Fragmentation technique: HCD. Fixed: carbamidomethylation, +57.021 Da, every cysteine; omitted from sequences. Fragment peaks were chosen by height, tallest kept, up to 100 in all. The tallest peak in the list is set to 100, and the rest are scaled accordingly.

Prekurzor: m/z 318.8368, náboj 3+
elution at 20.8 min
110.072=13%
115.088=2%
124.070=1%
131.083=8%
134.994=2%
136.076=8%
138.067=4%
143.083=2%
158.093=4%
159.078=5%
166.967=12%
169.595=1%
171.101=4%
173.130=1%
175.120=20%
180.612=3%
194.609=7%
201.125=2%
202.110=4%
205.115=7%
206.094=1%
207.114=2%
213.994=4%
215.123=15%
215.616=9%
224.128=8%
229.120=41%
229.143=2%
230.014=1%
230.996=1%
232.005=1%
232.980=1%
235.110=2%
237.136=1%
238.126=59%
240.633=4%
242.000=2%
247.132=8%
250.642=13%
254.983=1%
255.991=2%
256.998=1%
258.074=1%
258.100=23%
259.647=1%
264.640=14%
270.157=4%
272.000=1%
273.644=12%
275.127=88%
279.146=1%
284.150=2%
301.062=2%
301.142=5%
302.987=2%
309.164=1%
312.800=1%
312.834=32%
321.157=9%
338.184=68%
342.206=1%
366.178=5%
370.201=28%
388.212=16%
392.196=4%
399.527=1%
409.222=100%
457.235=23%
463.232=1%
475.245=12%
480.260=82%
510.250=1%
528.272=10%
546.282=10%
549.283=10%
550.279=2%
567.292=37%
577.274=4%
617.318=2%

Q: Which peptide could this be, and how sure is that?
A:
- HHLSAAYR | 0.99

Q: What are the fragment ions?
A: 110.072 -> imm. H; 115.088 -> int. AA-CO; 131.083 -> int. SA-CO; 136.076 -> imm. Y; 138.067 -> b2^2; 143.083 -> int. AA; 158.093 -> y1-NH3; 159.078 -> int. SA; 169.595 -> y2^2; 173.130 -> int. LS-CO; 175.120 -> y1; 194.609 -> b3^2; 201.125 -> int. LS; 205.115 -> y3^2; 207.114 -> int. AY-CO; 229.120 -> b4-H2O^2; 235.110 -> int. AY; 238.126 -> b4^2; 240.633 -> y4^2; 247.132 -> a2; 264.640 -> b5-H2O^2; 273.644 -> b5^2; 275.127 -> b2; 284.150 -> y5^2; 309.164 -> b6^2; 312.834 -> p-H2O^3; 321.157 -> y2-NH3; 338.184 -> y2; 370.201 -> b3-H2O; 388.212 -> b3; 392.196 -> y3-NH3; 409.222 -> y3; 457.235 -> b4-H2O; 463.232 -> y4-NH3; 475.245 -> b4; 480.260 -> y4; 528.272 -> b5-H2O; 546.282 -> b5; 549.283 -> y5-H2O; 567.292 -> y5; 617.318 -> b6

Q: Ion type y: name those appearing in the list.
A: y1, y2, y3, y4 and y5.

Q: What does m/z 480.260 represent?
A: It is y4 at m/z 480.260: the last 4 residues (AAYR), charge 1+.

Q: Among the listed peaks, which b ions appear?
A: b2, b3, b4, b5 and b6.